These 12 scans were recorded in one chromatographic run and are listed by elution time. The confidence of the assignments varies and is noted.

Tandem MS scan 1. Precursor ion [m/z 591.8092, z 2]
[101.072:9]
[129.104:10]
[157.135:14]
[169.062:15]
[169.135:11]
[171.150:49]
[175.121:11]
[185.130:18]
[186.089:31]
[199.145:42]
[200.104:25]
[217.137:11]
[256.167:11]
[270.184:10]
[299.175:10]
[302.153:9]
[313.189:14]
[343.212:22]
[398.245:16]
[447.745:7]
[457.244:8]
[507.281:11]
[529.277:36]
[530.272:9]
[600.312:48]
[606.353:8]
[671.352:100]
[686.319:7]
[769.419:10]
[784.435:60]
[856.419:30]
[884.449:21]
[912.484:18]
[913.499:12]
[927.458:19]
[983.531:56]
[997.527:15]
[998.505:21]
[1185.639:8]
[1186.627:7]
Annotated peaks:
101.072,immonium Q
129.104,y1-18
169.062,b2-17
186.089,b2
299.175,b3
507.281,y5
606.353,y6
769.419,y7
884.449,y8
997.527,y9
Top hit: GQIDYVATTSK
Estimated probability: 90%
Formula: C51H83N13O19 | Bond coverage: 5 of 10 | Order not fixed by the main ion series: G1-Q2, A7-K11
Probably co-isolated: VVAQLAAGEPAR (2+), giving y1 175.121, b2 199.145, b3 270.184, y3 343.212, b4 398.245, y5 529.277, y7 671.352, y8 784.435

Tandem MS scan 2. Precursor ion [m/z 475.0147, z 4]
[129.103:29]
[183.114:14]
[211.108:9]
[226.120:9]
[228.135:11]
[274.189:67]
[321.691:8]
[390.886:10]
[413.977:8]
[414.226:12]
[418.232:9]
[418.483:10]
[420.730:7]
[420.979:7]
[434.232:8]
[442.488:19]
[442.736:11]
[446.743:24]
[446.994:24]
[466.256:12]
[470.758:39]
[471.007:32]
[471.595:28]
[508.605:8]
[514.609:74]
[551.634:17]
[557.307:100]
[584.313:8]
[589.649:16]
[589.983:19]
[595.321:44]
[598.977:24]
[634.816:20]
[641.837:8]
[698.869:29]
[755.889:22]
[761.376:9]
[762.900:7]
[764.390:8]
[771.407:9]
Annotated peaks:
211.108,b2-17
228.135,b2
274.189,y2
321.691,y5^2
390.886,y10^3
418.232,y14^4
418.483,y14^4+i
446.743,y15^4
446.994,y15^4+i
470.758,prec-17^4
471.007,prec-17^4+i
471.595,y12^3
514.609,y13^3
557.307,y14^3
595.321,y15^3
641.837,y11-17^2
762.900,y13-17^2
771.407,y13^2
Top hit: LNKEIESLRGDRPDVR
Estimated probability: 90%
Formula: C79H137N27O27 | Bond coverage: 7 of 15 | Order not fixed by the main ion series: I5-E6, S7-D11, R12-D14, V15-R16

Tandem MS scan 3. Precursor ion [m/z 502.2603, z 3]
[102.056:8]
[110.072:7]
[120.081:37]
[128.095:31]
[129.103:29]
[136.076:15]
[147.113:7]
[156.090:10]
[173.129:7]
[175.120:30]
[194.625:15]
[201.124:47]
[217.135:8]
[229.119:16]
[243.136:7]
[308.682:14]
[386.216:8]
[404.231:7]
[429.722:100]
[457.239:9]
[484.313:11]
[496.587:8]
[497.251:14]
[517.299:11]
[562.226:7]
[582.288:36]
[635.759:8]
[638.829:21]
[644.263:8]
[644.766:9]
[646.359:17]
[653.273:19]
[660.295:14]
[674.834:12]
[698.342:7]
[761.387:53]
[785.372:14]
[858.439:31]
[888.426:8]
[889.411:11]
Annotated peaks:
102.056,immonium E
110.072,immonium H
136.076,immonium Y
175.120,y1
201.124,a2
229.119,b2
457.239,y7^2
496.587,prec-17^3
582.288,y9^2
638.829,y10^2
698.342,y5
785.372,y6
Top hit: DLLYSKSHEWAR
Estimated probability: 99%
Formula: C68H101N19O20 | Bond coverage: 6 of 11 | Order not fixed by the main ion series: D1-L2, Y4-S5, H8-A11

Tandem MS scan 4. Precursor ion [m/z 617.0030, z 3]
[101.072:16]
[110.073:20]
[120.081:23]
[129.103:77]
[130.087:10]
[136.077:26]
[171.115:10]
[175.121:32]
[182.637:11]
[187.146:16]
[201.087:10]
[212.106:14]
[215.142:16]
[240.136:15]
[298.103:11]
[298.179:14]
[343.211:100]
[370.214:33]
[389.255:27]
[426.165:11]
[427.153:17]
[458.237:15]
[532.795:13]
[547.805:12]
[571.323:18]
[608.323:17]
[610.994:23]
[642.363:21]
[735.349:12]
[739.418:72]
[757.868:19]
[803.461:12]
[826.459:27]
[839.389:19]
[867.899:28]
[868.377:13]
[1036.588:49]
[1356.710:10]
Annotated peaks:
101.072,a1
175.121,y1
298.103,b3-17
298.179,internal-PLS
343.211,y3
370.214,y7^2
426.165,b4-18
427.153,b4-17
458.237,y4
571.323,y5
642.363,y6
739.418,y7
803.461,y15^2
1036.588,y10
Top hit: QDAELQKPLSPAIDPAR
Estimated probability: 99%
Formula: C80H133N23O27 | Bond coverage: 8 of 16 | Order not fixed by the main ion series: Q1-D2, A3-K7, P8-S10, P15-A16

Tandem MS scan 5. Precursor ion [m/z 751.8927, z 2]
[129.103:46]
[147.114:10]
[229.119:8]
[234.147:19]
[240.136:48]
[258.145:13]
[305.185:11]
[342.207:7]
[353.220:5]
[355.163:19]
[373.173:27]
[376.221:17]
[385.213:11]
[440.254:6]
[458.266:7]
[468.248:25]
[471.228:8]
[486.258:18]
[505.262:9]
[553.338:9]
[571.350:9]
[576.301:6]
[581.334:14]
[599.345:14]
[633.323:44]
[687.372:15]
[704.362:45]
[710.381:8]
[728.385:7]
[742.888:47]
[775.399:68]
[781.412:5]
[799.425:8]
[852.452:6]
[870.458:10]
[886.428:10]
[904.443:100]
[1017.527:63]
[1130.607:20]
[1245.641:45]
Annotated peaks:
129.103,y1-18
147.114,y1
229.119,internal-DL
234.147,y2
240.136,b2-18
258.145,b2
305.185,y3
342.207,internal-DLL
355.163,b3-18
373.173,b3
376.221,y4
385.213,internal-LEAA
458.266,a4
468.248,b4-18
486.258,b4
505.262,y5
571.350,a5
576.301,y6
581.334,b5-18
599.345,b5
633.323,y7
687.372,y14^2
704.362,y8
710.381,b6-18
728.385,b6
742.888,prec-18^2
775.399,y9
781.412,b7-18
799.425,b7
852.452,b8-18
870.458,b8
886.428,y10-18
904.443,y10
1017.527,y11
1130.607,y12
1245.641,y13
Top hit: EKDLLEAAGAEAASK
Estimated probability: 99%
Formula: C63H107N17O25 | Bond coverage: 14 of 14 | Order not fixed by the main ion series: none

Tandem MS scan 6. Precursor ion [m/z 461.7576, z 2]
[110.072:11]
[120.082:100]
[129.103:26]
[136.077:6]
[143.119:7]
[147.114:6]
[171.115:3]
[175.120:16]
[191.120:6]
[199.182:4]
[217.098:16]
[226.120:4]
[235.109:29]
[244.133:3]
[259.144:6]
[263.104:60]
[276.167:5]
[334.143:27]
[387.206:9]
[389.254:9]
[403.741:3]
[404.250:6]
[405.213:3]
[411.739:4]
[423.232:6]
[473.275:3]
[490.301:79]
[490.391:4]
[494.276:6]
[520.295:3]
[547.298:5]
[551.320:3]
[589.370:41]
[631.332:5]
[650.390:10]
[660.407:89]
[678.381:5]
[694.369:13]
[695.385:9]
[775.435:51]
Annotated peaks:
120.082,immonium F
143.119,internal-AV-28
171.115,internal-AV
175.120,y1
235.109,a2
259.144,y2-17
263.104,b2
276.167,y2
334.143,b3
389.254,y3
473.275,y4-17
490.301,y4
589.370,y5
660.407,y6
775.435,y7
Top hit: FDAVTLTR
Estimated probability: 99%
Formula: C41H67N11O13 | Bond coverage: 7 of 7 | Order not fixed by the main ion series: none

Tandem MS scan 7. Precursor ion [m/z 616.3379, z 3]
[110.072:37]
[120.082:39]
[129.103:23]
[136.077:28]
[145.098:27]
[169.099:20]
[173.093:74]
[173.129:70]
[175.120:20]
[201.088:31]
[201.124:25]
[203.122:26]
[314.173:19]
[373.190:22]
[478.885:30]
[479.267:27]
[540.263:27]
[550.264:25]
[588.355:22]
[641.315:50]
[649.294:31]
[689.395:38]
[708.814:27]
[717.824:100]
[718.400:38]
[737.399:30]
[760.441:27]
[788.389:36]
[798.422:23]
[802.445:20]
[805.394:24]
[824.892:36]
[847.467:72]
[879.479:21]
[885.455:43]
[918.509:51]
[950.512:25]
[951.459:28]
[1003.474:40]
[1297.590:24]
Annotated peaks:
110.072,immonium H
120.082,immonium F
129.103,y1-18
145.098,a2
173.093,b2
201.124,y2-17
373.190,internal-PFQ
718.400,y14^2
737.399,y7
802.445,y16^2
879.479,y9
950.512,y10
Top hit: TAAPAPFQIAAAPHTPSAK
Estimated probability: 90%
Formula: C84H131N23O24 | Bond coverage: 6 of 18 | Order not fixed by the main ion series: T1-A2, P4-A5, P6-I9, P13-K19

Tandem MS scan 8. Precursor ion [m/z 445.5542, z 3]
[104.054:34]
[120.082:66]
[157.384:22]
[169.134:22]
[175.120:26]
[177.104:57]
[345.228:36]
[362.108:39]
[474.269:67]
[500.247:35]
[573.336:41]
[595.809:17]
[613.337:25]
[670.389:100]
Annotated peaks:
104.054,immonium M
120.082,immonium F
175.120,y1
177.104,a2
345.228,y3
474.269,y4
573.336,y5
670.389,y6
Top hit: GFMDDVPVEAVR
Estimated probability: 90%
Formula: C58H91N15O19S | Bond coverage: 5 of 11 | Order not fixed by the main ion series: G1-V6, A10-V11

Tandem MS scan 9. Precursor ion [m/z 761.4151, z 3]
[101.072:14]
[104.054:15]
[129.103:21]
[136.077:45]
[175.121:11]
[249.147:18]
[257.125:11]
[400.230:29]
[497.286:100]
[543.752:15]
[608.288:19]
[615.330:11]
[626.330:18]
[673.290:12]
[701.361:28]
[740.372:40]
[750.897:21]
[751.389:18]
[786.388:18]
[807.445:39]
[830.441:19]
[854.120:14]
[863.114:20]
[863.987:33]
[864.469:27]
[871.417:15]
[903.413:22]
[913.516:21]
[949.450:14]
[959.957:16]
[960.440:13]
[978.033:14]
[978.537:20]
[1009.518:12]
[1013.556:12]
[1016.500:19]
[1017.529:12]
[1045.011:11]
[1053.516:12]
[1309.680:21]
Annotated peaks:
101.072,a2
175.121,y1
257.125,b3
615.330,y11^2
701.361,y13^2
750.897,y14^2
807.445,y15^2
863.987,y16^2
864.469,b9-17
913.516,y17^2
978.033,y18^2
978.537,y18^2+i
1013.556,y19^2
Top hit: AGQAEVILVGDQDAIAAELSRR
Estimated probability: 90%
Formula: C96H164N30O34 | Bond coverage: 9 of 21 | Order not fixed by the main ion series: A1-Q3, G10-D11, Q12-R21

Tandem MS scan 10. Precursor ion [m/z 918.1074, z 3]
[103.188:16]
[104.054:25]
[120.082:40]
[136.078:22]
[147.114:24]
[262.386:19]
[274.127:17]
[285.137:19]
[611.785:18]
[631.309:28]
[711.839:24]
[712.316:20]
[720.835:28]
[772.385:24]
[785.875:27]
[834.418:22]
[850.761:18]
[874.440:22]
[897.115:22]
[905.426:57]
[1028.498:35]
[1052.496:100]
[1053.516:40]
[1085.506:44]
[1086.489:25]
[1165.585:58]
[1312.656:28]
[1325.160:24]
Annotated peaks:
104.054,immonium M
120.082,immonium F
147.114,y1
611.785,b11-17^2
631.309,b5
711.839,b13-18^2
712.316,b13-17^2
720.835,b13^2
772.385,y7-18
785.875,y14^2
905.426,y8
1028.498,b8
1052.496,y9
1085.506,b9
1165.585,y10
1312.656,y11
Top hit: MPM(+15.99)VRPNWGPGNSFLFDDSQELAK
Estimated probability: 65%
Alternative assignments: M(+15.99)PMVRPNWGPGNSFLFDDSQELAK (confidence 25%)
The fragments leave the site open.

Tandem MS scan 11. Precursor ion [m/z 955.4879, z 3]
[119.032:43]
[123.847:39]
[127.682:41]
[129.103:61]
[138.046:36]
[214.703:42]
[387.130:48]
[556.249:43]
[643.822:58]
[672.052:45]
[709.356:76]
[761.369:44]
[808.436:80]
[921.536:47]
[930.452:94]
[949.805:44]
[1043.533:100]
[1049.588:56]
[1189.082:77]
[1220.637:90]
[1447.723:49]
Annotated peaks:
643.822,b12^2
709.356,y7
808.436,y8
921.536,y9
930.452,b9
949.805,prec-17^3
1043.533,b10
1049.588,y11
1220.637,y13
1447.723,y16-18
Top hit: RGMTDVNGVINELSSAGNGAIVFAASTGR
Estimated probability: 90%
Formula: C119H198N38O42S | Bond coverage: 8 of 28 | Order not fixed by the main ion series: R1-V9, N11-E12, L13-A16, G17-N18, G19-A20, F23-R29

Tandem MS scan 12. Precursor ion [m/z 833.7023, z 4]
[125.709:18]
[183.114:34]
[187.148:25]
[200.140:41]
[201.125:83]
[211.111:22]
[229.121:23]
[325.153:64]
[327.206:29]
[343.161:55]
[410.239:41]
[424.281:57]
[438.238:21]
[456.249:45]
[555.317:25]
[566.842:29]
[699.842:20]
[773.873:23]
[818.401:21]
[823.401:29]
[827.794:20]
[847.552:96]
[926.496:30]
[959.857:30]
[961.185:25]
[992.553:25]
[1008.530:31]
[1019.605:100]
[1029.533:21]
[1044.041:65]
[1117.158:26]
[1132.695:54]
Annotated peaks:
201.125,a2
211.111,b2-18
229.121,b2
325.153,b3-18
327.206,internal-VNL
343.161,b3
424.281,y7^2
438.238,b4-18
456.249,b4
555.317,b5
566.842,y10^2
847.552,y7
926.496,y25^3
1019.605,y9
1132.695,y10
Top hit: EVNLVTEGEETELDKSVVEVIGDPLVHLIR
Estimated probability: 60%
Alternative assignments: none of these (confidence 40%)

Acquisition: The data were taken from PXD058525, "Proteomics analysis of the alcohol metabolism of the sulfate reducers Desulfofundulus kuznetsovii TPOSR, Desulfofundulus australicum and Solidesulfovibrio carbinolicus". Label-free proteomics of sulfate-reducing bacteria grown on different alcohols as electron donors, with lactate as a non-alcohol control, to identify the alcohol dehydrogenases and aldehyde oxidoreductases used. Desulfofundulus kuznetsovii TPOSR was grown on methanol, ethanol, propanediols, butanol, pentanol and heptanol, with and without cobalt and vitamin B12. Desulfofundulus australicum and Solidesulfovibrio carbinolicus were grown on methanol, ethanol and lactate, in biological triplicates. Conditions of this sample: material: cells; genotype: wild type; treatment: electron donor: ethanol; dose: 20 mM; medium: sulfate basal medium with cobalt and vitamin B12; time: mid-exponential phase. Peptides were generated by digestion with trypsin. These are HCD spectra acquired on Orbitrap Exploris 480.